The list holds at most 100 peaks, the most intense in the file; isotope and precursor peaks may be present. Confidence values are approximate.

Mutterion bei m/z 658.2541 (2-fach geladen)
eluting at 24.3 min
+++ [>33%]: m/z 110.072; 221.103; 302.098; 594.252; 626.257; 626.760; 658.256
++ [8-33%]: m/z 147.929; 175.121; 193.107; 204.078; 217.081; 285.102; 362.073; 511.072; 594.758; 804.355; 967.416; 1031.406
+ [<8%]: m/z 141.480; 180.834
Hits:
1. HM[+15.9949]YHDM[+15.9949]YMR (prob. 50%)
2. HM[+15.9949]YHDMYM[+15.9949]R (prob. 40%)
Localization is not certain.
Interpreted peaks (first sequence): 626.257 (parent-64^2) | 110.072 (Imm-H) | 626.760 (parent-64^2 13C) | 658.256 (parent^2) | 221.103 (b2-64) | 285.102 (b2) | 1031.406 (y7) | 175.121 (y1)

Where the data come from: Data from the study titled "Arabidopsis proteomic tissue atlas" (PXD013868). Species: Arabidopsis thaliana. Sample conditions: strain: Columbia-0; genotype: wild type. The sample was digested using trypsin. Spectra were acquired by HCD fragmentation; the instrument was Q Exactive HF.